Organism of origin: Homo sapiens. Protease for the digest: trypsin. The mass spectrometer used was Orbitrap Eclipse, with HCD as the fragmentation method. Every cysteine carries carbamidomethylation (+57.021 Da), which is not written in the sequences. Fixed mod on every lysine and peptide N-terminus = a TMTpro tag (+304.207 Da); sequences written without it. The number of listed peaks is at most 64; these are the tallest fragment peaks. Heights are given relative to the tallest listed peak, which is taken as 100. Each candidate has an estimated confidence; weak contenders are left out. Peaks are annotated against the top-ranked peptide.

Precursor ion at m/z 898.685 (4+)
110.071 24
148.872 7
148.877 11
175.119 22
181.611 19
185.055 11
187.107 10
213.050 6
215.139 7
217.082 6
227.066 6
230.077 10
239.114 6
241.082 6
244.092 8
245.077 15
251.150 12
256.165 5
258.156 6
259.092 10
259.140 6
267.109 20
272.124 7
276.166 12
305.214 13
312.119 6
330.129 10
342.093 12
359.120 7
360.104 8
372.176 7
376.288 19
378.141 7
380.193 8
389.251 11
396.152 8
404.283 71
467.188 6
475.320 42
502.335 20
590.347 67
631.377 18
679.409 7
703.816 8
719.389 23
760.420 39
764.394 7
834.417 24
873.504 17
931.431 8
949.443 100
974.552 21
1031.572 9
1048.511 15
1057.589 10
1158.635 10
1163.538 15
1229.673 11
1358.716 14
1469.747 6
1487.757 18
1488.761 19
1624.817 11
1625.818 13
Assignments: b6 949.443, b1 404.283, b3 590.347, b2 475.320, y6 760.420, H immonium 110.071, b5 834.417, b4 719.389, y1 175.119, y8 974.552, internal-HE 267.109, y4 502.335, y13-CH4SO M+1 1488.761, a1 376.288, y13-CH4SO 1487.757, y5 631.377, y7 873.504, b7 1048.511, internal-DE 245.077, b8 1163.538, y12-CH4SO 1358.716, whole tag 305.214, y14-CH4SO M+1 1625.818, internal-LH 251.150, internal-DED-H2O 342.093, y2 276.166, y11-CH4SO 1229.673, y3 389.251, y14-CH4SO 1624.817, internal-EE 259.092, y9-CH4SO 1057.589, internal-DDV 330.129, y10-CH4SO 1158.635, internal-DN 230.077, internal-LHE 380.193, internal-NE 244.092, b6-H2O 931.431, internal-HEE 396.152, internal-DED 360.104, internal-EAA 272.124, internal-IEE 372.176, internal-HEE-H2O 378.141, internal-TI 215.139, internal-DNE 359.120, internal-DE-H2O 227.066, internal-HE-CO 239.114, y2-NH3 259.140, y2-H2O 258.156, internal-DE-CO 217.082, internal-HEEA 467.188, internal-EE-H2O 241.082, internal-AAL 256.165
Top hit: VADEDDVDNEEAALLHEEATM[Oxidation]TIEELLTR
Assignment confidence: 0.99
Molecular formula: C144[13C]7H244N36[15N]2O60S
Theoretical neutral mass: 3590.7106 Da
Explained intensity: 89%
Backbone bonds with an ion: 16 of 28
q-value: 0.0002
Species: Homo sapiens
Stretches of unproven order: N9-M21